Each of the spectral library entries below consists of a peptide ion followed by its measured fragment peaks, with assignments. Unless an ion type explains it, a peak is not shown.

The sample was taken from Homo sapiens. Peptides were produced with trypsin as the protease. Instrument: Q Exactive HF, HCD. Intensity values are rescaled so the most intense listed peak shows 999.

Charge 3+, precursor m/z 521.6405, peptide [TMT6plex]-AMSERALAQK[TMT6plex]
[971.516:85] = b7-NH3
[858.432:351] = b6-NH3
[787.394:272] = b5-NH3
[759.489:179] = y5
[688.452:187] = y4
[648.319:147] = b4
[631.857:188] = y9^2
[620.325:49] = a4
[594.324:94] = b9^2
[575.370:473] = y3
[566.333:74] = y8^2
[530.291:43] = b8^2
[519.278:147] = b3
[515.636:56] = precursor-H2O^3
[504.332:311] = y2
[487.306:135] = y2-NH3
[458.300:185] = y6^2
[449.787:48] = y6-NH3^2
[432.246:165] = b2
[429.719:174] = b6-NH3^2
[402.714:251] = b5^2
[376.274:410] = y1
[301.206:181] = b1
[273.211:90] = a1
[230.169:999] = whole tag
[112.087:42] = R-NH3 immonium
[102.055:61] = E immonium
P(correct): 0.99

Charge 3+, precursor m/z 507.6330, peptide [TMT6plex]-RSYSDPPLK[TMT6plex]
[838.424:85] = b5
[821.398:53] = b5-NH3
[820.414:11] = b5-H2O
[723.395:13] = b4
[706.373:18] = b4-NH3
[683.465:381] = y4
[619.340:36] = b3-NH3
[586.412:221] = y3
[489.359:77] = y2
[468.242:32] = b6^2
[456.276:31] = b2-NH3
[419.716:999] = b5^2
[410.710:66] = b5-H2O^2
[376.275:132] = y1
[362.203:42] = b4^2
[342.236:47] = y4^2
[293.710:38] = y3^2
[237.155:26] = b2^2
[230.170:79] = whole tag
[193.640:15] = b1^2
[136.076:35] = Y immonium
P(correct): 0.99